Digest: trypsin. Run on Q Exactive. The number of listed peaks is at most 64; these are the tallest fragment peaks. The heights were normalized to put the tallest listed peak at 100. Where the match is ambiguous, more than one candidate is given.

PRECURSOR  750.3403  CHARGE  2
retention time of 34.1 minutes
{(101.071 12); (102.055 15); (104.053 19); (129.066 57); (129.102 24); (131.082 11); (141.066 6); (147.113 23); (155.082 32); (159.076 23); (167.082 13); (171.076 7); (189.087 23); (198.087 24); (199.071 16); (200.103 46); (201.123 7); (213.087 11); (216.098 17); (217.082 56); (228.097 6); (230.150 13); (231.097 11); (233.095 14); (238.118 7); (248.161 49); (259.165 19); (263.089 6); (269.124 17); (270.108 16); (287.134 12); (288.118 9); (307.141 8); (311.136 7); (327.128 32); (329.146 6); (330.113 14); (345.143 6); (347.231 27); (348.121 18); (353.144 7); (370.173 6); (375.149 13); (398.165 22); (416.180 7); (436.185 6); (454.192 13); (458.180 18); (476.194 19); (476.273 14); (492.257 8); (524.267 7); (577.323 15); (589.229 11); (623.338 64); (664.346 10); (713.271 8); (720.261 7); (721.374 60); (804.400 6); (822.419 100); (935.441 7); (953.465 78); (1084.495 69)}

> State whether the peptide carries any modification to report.
No, nothing to report.

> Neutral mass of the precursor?
The expression (m/z − 1.00728) × 2 evaluates to 1498.666 Da.

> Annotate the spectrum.
* 101.071 = a_2
* 102.055 = imm. E
* 104.053 = imm. M
* 129.066 = b_2
* 129.102 = y_1-18
* 131.082 = internal AS-28
* 141.066 = internal AS-18
* 147.113 = y_1
* 159.076 = internal AS
* 171.076 = internal ST-18
* 189.087 = internal ST
* 198.087 = internal GAS-18
* 199.071 = internal SE-18
* 200.103 = b_3
* 201.123 = internal VT
* 213.087 = internal TE-18
* 216.098 = internal GAS
* 217.082 = internal SE
* 230.150 = y_2-18
* 231.097 = internal TE
* 233.095 = internal MT
* 248.161 = y_2
* 263.089 = internal MM
* 269.124 = b_4-18
* 270.108 = internal ASE-18
* 287.134 = b_4
* 288.118 = internal ASE
* 330.113 = internal SEM-18
* 345.143 = internal GASE
* 347.231 = y_3
* 348.121 = internal SEM
* 398.165 = b_5-18
* 416.180 = b_5
* 476.273 = y_4
* 577.323 = y_5
* 664.346 = y_6
* 721.374 = y_7
* 804.400 = y_8-18
* 822.419 = y_8
* 935.441 = y_9-18
* 953.465 = y_9
* 1084.495 = y_10

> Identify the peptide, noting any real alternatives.
AGASEMMTGSTEVTK
Confidence in the match: confident, 99%

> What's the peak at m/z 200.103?
Peak m/z 200.103 -> b_3: the first 3 residues (AGA), charge 1+.

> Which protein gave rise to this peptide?
HAMP domain-containing protein (FUT82_10270, A0AAE6IUF3, Treponema phagedenis), residues 637 to 651; number of other genes with the same peptide: 1.

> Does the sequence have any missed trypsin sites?
None.